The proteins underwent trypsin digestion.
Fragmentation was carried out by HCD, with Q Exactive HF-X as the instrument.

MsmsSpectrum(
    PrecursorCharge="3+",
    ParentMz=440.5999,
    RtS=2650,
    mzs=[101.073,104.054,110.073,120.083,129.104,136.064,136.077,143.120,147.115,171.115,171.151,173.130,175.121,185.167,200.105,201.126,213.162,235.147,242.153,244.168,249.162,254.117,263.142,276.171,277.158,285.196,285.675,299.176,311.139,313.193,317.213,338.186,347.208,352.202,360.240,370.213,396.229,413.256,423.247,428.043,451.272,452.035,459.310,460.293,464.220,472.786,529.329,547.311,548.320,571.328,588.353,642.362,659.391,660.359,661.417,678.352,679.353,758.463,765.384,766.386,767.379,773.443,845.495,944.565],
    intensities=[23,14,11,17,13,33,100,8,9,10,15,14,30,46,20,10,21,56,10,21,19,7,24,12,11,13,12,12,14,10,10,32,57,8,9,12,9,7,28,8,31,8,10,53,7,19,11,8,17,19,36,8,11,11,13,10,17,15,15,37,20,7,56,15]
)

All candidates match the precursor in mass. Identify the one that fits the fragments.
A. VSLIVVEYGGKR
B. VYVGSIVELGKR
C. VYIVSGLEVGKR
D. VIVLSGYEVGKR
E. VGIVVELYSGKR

Answer: C (VYIVSGLEVGKR).

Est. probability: 0.99
Marked peaks:
y1	175.12
y3	360.24
y4	459.31
y5	588.35
y7	758.46
y8	845.50
y8^2+	423.25
y9	944.57
y9^2+	472.79
y10^2+	529.33
b2	263.14
y5-NH3	571.33
y5-H2O^2+	285.68
a2	235.15
internal VGK	285.20
Imm-Y	136.08